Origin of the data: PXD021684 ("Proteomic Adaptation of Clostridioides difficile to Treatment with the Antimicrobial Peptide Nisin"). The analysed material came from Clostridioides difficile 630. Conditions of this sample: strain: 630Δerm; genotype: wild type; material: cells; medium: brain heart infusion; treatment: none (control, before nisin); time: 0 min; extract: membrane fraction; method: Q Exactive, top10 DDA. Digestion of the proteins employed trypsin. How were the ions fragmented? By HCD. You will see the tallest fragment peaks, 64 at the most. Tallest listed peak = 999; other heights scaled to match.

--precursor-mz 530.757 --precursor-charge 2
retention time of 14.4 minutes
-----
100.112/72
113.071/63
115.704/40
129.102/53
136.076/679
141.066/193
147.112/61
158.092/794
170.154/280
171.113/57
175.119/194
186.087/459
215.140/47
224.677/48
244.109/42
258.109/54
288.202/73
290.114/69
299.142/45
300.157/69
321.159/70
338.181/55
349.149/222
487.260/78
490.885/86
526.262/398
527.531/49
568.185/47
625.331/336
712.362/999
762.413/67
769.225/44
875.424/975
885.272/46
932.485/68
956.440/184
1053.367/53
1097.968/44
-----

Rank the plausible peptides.
NAYSVSTYR
Certainty: confident, 99%

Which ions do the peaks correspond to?
m/z 136.076: imm Y
m/z 158.092: a2
m/z 175.119: y1
m/z 186.087: b2
m/z 321.159: a3
m/z 338.181: y2
m/z 349.149: b3
m/z 526.262: y4
m/z 625.331: y5
m/z 712.362: y6
m/z 875.424: y7

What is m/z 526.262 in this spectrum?
You are looking at y4 at m/z 526.262, which corresponds to the last 4 residues (STYR), charge 1+.

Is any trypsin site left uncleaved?
No.

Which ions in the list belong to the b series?
b2 and b3.

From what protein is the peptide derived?
Hydrolase (CD630_14360, Q18BV8), residues 401 to 409.